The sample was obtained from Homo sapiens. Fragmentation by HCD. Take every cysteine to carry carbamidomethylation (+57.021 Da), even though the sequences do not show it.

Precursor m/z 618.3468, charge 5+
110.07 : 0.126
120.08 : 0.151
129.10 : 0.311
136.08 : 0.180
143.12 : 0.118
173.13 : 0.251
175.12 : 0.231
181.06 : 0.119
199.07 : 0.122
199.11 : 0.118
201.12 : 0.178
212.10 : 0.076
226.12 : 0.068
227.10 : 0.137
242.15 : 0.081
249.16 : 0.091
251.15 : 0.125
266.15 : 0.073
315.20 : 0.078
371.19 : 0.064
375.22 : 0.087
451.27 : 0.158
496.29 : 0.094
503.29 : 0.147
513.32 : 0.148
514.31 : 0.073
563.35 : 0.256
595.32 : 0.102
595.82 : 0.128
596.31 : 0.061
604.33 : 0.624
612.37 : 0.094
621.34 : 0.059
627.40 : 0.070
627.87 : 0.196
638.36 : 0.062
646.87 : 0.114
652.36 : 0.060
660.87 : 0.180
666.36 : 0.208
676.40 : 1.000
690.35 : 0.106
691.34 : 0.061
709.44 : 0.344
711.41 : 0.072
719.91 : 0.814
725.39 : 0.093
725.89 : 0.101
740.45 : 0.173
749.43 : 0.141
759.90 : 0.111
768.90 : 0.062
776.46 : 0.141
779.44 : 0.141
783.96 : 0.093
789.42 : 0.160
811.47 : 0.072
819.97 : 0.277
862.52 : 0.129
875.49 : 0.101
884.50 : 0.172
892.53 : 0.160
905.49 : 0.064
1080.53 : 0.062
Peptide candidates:
- KLQELHLSSNGLESLSPEFLRPVPQLR 99%
PTMs: none
Chemical formula: C138H227N39O41
Calculated mass: 3086.6877 Da
Mass error: +3.2 ppm
Source protein: Leucine-rich alpha-2-glycoprotein (LRG1, P02750)
Protein positions: 93-119
Protein's organism: Homo sapiens
Stretches of unproven order: K1-L5, S8-G11, F19-R21, P22-V23, P24-L26
What each peak is: 175.12: y1, 513.32: y4, 709.44: y6, 563.35: y9^2, 627.87: y10^2, 676.40: y11^2, 451.27: y11^3, 719.91: y12^2, 776.46: y13^2, 819.97: y14^2, 884.50: y15^2, 612.37: b5, 749.43: b6, 375.22: b6^2, 862.52: b7, 604.33: b11^2, 660.87: b12^2, 725.39: b13^2, 768.90: b14^2, 496.29: y4-NH3, 875.49: y15-H2O^2, 595.32: b11-H2O^2, 595.82: b11-NH3^2, 652.36: b12-NH3^2, 759.90: b14-H2O^2, 173.13: internal-LS-CO, 199.11: internal-PE-CO, 201.12: internal-LS, 226.12: internal-PQ, 227.10: internal-PE, 242.15: internal-LQ, 251.15: internal-LH, 371.19: internal-LQE, 110.07: Imm-H, 120.08: Imm-F, 725.89: b13^2+i